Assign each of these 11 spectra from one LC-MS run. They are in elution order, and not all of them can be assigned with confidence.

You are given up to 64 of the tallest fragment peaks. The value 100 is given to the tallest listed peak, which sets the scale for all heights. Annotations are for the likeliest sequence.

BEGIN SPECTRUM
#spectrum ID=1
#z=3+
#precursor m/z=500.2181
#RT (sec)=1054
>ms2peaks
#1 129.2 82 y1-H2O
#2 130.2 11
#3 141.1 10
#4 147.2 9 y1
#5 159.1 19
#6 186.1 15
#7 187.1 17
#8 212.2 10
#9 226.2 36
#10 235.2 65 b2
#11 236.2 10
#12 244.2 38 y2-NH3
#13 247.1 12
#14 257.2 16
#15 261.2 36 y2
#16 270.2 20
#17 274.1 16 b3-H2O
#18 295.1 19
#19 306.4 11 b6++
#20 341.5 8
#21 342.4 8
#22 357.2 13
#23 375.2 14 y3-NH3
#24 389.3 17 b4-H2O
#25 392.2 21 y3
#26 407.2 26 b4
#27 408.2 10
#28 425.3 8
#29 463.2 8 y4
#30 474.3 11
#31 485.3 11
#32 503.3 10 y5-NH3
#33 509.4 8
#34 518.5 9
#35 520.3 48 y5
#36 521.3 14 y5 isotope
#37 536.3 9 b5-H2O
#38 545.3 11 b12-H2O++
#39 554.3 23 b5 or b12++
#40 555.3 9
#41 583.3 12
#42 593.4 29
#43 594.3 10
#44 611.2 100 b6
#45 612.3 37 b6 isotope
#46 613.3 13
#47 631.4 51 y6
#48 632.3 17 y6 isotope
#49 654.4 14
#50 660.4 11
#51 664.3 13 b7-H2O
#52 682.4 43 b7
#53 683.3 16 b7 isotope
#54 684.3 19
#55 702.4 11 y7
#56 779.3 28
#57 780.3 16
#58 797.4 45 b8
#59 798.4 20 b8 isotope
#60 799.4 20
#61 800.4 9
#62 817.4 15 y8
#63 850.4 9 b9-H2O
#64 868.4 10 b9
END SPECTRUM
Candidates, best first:
  HPGDFGADAQ(-nh3)GAMNK (confidence 90%)
Monoisotopic mass: 1497.6307 Da | Intensity explained: 64% | Bonds covered: 11 of 14 | Organism: Homo sapiens

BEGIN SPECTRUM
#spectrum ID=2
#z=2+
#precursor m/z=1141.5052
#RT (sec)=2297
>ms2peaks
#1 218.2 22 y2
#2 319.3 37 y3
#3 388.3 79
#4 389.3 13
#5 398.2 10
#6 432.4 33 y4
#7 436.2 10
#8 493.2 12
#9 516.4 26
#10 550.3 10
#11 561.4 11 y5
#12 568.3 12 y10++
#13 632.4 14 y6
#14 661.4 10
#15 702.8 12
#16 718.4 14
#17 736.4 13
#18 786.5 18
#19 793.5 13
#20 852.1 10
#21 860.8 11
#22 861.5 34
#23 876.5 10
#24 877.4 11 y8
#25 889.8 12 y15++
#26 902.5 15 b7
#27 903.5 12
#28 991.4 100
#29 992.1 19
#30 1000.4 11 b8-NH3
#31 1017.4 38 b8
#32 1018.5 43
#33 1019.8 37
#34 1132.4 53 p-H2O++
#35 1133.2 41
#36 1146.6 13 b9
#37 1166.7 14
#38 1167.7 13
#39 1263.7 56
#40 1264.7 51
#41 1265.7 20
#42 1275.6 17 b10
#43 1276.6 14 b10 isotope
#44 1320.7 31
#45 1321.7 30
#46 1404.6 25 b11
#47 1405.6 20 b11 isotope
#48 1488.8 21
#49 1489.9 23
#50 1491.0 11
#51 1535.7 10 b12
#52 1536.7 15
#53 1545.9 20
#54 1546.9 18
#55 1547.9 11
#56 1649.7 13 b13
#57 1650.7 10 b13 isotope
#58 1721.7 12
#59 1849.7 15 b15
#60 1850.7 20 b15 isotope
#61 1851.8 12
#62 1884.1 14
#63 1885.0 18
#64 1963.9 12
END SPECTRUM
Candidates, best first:
  EMNERLEDEEEMNAELTAK as its M+1 isotope (confidence 98%)
Monoisotopic mass: 2279.9886 Da | Intensity explained: 31% | Bonds covered: 12 of 18

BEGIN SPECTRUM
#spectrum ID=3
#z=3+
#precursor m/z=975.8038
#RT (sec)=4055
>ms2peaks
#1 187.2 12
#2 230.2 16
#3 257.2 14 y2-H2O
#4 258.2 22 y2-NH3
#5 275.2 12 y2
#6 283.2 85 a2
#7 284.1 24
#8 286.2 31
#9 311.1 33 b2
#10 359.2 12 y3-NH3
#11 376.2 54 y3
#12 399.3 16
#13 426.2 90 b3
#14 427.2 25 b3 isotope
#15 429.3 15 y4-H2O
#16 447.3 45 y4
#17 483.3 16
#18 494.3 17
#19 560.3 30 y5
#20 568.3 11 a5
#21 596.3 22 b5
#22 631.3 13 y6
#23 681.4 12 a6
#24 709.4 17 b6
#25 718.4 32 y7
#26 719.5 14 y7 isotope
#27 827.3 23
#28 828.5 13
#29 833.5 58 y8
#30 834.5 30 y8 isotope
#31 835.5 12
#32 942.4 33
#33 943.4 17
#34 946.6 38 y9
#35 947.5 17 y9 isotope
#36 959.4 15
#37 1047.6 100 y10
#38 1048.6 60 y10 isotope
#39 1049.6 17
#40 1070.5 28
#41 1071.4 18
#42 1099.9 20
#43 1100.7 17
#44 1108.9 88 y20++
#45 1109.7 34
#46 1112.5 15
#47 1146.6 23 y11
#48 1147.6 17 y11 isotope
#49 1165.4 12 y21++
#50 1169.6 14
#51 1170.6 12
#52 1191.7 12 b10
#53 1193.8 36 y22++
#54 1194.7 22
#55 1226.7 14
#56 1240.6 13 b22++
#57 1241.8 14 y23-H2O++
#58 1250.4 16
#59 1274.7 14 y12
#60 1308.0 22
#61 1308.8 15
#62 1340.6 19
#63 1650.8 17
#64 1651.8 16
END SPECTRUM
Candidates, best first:
  YFDLGLPNRDQ(deam)TDDQVTIDSALATQK (confidence 35%)
  YFDLGLPNRDQTDDQ(deam)VTIDSALATQK (confidence 25%)
  YFDLGLPNRDQTDDQVTIDSALATQK as its M+1 isotope (confidence 20%)
  YFDLGLPN(deam)RDQTDDQVTIDSALATQK (confidence 10%)
Organism: Homo sapiens

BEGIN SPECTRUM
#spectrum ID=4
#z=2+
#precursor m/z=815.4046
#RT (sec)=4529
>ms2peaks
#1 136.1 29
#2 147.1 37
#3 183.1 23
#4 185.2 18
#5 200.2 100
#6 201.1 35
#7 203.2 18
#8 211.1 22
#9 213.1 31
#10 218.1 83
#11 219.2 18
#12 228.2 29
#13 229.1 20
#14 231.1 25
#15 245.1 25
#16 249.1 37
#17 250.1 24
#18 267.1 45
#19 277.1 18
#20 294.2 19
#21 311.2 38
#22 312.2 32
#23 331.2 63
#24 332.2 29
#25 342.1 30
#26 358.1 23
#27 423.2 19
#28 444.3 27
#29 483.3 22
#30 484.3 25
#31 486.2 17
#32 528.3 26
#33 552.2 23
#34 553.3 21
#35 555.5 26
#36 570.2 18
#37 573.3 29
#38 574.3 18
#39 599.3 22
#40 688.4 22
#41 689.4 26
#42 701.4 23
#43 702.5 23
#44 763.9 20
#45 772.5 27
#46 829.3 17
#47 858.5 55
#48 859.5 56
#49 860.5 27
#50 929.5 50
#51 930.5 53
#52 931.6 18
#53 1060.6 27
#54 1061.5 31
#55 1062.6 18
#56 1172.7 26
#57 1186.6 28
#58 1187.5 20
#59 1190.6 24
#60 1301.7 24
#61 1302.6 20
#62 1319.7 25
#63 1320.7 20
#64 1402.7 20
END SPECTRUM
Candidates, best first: unidentified

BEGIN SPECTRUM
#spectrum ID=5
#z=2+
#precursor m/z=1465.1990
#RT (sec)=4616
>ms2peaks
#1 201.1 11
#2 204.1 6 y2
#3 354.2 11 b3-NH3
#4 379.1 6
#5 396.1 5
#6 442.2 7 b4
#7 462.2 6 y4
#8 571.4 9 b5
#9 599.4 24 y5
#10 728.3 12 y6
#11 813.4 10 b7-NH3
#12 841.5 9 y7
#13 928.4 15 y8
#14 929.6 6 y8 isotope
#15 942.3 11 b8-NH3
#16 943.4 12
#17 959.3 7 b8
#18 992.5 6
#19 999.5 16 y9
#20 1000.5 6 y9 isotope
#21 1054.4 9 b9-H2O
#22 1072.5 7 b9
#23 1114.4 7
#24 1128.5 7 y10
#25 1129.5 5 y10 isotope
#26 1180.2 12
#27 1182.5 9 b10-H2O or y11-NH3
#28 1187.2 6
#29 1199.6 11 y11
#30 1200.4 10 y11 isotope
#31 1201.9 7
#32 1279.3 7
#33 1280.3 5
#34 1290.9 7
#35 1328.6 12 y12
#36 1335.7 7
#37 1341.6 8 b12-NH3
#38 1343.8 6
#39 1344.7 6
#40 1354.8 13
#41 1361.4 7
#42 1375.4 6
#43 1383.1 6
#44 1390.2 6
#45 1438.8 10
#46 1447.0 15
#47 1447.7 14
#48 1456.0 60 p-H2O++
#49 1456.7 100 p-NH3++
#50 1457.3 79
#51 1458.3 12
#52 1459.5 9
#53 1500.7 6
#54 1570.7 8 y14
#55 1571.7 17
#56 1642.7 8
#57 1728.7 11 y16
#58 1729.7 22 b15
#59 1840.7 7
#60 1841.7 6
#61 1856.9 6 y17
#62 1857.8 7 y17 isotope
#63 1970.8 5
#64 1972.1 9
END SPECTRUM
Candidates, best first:
  QLEAEKMELQSALEEAEASLEHEEGK as its M+1 isotope (confidence 95%)
  QLEAEKMELQ(deam)SALEEAEASLEHEEGK (confidence 5%)
The extra dalton could be deamidation or an isotope peak.
Monoisotopic mass: 2927.3706 Da | Intensity explained: 56% | Bonds covered: 16 of 25 | Organism: Homo sapiens

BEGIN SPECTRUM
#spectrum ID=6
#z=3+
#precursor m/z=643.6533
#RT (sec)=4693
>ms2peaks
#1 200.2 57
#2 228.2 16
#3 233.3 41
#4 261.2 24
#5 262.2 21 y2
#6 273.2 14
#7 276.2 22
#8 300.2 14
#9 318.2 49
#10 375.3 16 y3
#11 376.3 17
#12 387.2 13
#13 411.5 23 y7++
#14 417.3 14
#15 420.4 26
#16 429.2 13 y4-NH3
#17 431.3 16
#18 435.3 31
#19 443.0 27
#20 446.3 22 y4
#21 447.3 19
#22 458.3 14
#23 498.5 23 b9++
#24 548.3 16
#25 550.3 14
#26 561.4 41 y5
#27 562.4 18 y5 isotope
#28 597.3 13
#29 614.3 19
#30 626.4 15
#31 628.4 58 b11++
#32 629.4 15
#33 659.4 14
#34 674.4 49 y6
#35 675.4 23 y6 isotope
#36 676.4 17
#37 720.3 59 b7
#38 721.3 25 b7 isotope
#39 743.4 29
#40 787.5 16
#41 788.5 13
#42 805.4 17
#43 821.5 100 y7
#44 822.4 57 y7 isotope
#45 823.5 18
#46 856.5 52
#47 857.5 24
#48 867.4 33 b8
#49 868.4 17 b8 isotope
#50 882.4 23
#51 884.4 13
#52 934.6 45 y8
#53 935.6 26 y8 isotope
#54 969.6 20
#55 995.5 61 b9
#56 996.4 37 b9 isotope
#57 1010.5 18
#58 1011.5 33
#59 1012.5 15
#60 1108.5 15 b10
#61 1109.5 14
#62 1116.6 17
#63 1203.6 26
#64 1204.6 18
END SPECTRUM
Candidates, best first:
  IGHEN(-nh3)GEFQIFLDALDK (confidence 45%)
  IGHENGEFQ(-nh3)IFLDALDK (confidence 20%)
  none of these (confidence 35%)
Too few site-determining ions to place the modification firmly.

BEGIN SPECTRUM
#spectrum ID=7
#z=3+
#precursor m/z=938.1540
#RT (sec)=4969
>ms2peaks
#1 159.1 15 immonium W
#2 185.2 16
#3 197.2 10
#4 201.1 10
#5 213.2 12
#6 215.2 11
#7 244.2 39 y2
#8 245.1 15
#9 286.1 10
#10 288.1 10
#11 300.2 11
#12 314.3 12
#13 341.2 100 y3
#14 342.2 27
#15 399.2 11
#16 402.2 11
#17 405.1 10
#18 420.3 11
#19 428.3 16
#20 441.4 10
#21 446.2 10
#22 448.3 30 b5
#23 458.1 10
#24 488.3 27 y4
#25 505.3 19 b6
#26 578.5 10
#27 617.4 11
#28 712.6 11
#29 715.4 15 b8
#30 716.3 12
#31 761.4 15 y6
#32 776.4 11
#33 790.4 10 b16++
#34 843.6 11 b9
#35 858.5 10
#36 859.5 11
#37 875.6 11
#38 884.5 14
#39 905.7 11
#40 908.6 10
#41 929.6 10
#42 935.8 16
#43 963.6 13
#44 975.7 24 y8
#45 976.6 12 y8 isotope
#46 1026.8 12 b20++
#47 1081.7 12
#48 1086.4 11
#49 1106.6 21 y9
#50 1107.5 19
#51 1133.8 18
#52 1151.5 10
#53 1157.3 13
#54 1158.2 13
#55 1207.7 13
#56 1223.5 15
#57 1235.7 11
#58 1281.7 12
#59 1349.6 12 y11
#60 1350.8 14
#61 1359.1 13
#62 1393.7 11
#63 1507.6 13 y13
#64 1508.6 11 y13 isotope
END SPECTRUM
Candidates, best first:
  PGPPVGPIKFESVSADQMTLSWFPPK (confidence 99%)
Monoisotopic mass: 2811.4306 Da | Intensity explained: 40% | Bonds covered: 13 of 25 | Organism: Homo sapiens

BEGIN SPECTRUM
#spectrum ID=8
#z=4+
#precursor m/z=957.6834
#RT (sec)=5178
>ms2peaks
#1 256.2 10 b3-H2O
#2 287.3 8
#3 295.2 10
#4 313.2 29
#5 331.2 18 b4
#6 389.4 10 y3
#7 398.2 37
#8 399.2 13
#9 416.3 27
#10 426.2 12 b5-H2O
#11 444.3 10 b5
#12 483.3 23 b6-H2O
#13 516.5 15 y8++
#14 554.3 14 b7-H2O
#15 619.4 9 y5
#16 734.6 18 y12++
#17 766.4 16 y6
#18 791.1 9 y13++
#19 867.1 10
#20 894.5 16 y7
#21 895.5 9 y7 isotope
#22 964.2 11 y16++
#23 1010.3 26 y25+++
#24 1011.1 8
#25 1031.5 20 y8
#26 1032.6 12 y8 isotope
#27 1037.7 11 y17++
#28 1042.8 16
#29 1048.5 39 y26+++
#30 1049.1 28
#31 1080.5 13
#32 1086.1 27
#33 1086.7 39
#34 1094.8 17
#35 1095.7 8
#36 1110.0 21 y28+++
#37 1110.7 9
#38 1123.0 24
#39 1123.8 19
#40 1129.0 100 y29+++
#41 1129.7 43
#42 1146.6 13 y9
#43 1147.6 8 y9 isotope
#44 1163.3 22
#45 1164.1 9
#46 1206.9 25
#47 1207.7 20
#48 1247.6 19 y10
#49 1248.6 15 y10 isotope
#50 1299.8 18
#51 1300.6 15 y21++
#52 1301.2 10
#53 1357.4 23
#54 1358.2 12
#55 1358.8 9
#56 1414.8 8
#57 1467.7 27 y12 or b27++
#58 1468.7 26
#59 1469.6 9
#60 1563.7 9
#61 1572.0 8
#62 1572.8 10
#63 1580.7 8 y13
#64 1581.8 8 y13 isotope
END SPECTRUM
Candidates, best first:
  EGSGIGAIDSNLDWSHN(deam)FTNMLGYTDHQFTELTR (confidence 50%)
  EGSGIGAIDSNLDWSHNFTN(deam)MLGYTDHQFTELTR (confidence 20%)
  EGSGIGAIDSN(deam)LDWSHNFTNMLGYTDHQFTELTR (confidence 10%)
  EGSGIGAIDSNLDWSHNFTNMLGYTDHQ(deam)FTELTR (confidence 5%)
Too few site-determining ions to place the modification firmly.
Organism: Homo sapiens

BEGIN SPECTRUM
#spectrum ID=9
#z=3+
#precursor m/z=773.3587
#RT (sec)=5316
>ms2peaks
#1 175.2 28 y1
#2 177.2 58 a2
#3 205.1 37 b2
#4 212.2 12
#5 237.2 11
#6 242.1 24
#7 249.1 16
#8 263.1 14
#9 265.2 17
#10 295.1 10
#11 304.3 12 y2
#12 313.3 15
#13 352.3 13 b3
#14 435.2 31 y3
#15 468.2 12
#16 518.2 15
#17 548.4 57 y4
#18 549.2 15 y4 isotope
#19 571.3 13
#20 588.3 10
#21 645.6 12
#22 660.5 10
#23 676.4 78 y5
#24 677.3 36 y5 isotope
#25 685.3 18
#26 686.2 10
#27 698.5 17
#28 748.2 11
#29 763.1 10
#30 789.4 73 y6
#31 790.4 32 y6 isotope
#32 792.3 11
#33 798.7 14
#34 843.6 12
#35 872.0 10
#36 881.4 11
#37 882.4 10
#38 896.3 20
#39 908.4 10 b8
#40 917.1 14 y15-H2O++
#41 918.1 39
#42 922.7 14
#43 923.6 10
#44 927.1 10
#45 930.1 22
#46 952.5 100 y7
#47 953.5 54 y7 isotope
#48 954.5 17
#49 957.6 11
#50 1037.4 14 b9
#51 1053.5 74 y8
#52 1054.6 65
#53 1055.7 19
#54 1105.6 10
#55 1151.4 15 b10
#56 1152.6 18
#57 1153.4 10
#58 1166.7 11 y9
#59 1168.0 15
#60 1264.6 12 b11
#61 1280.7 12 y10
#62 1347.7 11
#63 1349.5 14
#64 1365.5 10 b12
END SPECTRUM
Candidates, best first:
  GFFDPNTEENLTYLQLMER as its M+1 isotope (confidence 35%)
  GFFDPNTEEN(deam)LTYLQLMER (confidence 30%)
  GFFDPNTEENLTYLQ(deam)LMER (confidence 10%)
  GFFDPN(deam)TEENLTYLQLMER (confidence 5%)
  none of these (confidence 20%)
Organism: Homo sapiens

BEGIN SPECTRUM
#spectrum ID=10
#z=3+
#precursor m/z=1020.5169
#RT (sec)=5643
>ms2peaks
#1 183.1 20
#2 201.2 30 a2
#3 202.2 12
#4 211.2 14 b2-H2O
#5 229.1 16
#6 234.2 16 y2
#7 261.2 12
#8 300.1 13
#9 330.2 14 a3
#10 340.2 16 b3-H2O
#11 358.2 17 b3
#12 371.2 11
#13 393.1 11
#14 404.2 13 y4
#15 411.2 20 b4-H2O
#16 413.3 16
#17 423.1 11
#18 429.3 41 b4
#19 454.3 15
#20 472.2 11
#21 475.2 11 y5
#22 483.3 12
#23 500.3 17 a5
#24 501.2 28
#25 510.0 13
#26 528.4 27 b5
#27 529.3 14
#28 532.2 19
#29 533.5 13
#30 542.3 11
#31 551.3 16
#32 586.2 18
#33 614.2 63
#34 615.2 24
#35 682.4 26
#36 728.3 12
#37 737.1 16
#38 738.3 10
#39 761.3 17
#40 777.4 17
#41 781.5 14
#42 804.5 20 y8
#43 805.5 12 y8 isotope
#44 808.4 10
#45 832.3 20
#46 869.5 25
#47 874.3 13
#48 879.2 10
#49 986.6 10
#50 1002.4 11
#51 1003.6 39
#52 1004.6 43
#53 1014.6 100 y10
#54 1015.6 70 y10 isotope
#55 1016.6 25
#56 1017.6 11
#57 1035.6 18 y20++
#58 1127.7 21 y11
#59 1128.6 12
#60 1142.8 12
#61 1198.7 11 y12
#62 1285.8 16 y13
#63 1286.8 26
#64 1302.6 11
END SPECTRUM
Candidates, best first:
  EVEAVIPDHC(triox)IFASNTSALPISEIAAVSK (confidence 80%)
  none of these (confidence 20%)

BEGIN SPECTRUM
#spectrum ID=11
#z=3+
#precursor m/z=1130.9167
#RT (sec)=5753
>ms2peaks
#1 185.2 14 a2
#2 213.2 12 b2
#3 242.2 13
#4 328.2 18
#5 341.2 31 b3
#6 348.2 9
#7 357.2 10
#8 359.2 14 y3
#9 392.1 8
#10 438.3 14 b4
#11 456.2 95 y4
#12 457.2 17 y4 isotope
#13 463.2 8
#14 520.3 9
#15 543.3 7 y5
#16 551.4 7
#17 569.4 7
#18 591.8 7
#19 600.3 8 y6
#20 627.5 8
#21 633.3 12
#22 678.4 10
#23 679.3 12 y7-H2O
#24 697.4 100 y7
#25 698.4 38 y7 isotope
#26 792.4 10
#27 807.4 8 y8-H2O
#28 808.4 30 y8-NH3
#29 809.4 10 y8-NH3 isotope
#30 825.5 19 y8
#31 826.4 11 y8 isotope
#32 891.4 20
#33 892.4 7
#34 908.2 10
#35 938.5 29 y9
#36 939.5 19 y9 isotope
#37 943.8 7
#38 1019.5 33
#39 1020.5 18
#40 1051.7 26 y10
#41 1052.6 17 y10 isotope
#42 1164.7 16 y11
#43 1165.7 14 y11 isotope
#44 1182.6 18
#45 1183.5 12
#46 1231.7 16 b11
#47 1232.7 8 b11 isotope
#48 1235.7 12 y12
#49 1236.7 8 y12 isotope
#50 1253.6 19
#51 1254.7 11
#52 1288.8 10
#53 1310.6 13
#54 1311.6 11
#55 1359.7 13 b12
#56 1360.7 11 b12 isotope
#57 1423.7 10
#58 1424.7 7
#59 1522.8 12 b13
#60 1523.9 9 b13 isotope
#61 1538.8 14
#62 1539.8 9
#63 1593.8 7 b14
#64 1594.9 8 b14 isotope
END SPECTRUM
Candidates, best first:
  VLQPPPEQENVQYAGLDFEAILLQPGSPPDK as its M+1 isotope (confidence 80%)
  none of these (confidence 20%)

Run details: Organism of origin: Homo sapiens. The sample: material: skeletal muscle biopsy; clinical group: healthy (no neuromuscular disorder); extract: whole tissue protein lysate, tryptic digest. The peptides result from digestion with trypsin. Tandem mass spectra were obtained on Orbitrap Fusion Lumos by means of HCD fragmentation. Fragment masses are of low resolution, good to about 0.5 m/z.